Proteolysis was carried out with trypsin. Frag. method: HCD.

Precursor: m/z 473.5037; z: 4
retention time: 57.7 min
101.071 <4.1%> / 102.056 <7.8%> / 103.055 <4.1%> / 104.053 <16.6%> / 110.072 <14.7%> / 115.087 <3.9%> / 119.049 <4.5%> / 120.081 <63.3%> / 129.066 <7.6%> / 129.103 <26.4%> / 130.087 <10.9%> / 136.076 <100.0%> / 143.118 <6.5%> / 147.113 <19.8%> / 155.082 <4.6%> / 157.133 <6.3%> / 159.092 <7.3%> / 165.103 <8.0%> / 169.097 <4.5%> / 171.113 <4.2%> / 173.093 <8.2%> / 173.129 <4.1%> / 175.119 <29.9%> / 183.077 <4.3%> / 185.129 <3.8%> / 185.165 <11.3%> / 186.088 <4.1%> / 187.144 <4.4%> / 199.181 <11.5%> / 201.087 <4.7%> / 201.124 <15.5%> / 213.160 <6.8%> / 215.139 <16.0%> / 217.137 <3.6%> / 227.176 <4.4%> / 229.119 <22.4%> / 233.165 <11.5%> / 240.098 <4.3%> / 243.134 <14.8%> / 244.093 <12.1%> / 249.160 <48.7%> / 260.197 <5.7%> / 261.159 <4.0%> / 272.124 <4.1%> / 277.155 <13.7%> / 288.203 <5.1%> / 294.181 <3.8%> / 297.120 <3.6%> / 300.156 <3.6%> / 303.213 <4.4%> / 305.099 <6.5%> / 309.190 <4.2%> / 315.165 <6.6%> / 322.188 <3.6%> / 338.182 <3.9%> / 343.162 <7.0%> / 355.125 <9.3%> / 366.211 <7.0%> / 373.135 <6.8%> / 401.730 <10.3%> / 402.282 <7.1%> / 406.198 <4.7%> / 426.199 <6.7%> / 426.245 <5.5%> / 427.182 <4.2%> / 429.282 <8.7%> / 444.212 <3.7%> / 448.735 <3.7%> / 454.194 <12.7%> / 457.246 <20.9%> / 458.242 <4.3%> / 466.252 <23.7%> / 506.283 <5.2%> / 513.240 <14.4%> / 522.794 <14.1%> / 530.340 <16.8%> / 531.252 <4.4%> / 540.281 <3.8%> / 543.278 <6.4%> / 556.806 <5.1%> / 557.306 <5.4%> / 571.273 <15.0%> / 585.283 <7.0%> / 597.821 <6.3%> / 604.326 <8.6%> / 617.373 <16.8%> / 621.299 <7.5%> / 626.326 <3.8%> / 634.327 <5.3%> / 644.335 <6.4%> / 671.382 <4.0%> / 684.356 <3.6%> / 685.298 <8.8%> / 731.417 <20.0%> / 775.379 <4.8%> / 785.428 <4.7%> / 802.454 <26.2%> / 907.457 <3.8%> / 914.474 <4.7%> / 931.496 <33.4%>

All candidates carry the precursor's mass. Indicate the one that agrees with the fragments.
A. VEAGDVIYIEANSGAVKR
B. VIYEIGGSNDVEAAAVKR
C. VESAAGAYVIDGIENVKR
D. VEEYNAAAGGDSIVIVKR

A

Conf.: 99%
Assignments: 175.119 y1 +R; 303.213 y2 +K; 402.282 y3 +V; 530.340 y5 +GA; 617.373 y6 +S; 309.190 y6^2; 731.417 y7 +N; 366.211 y7^2; 802.454 y8 +A; 401.730 y8^2; 931.496 y9 +E; 466.252 y9^2; 522.794 y10^2 +I; 604.326 y11^2 +Y; 448.735 y17^4; 229.119 b2 +VE; 300.156 b3 +A; 571.273 b6 +GDV; 684.356 b7 +I; 785.428 y8-17; 914.474 y9-17; 457.246 y9-18^2; 454.194 b5-18; 201.124 a2; 543.278 a6; 101.071 internal AG-28; 129.066 internal AG; 143.118 internal AV-28; 171.113 internal AV; 173.093 internal EA-28; 183.077 internal EA-18; 185.165 internal VI-28; 186.088 internal AN; 201.087 internal EA; 213.160 internal VI; 215.139 internal IE-28; 243.134 internal IE; 244.093 internal AGD; 249.160 internal IY-28; 272.124 internal GDV; 277.155 internal IY; 315.165 internal SGAV; 343.162 internal AGDV; 373.135 internal EAGD; 406.198 internal YIE; 102.056 E immonium; 136.076 Y immonium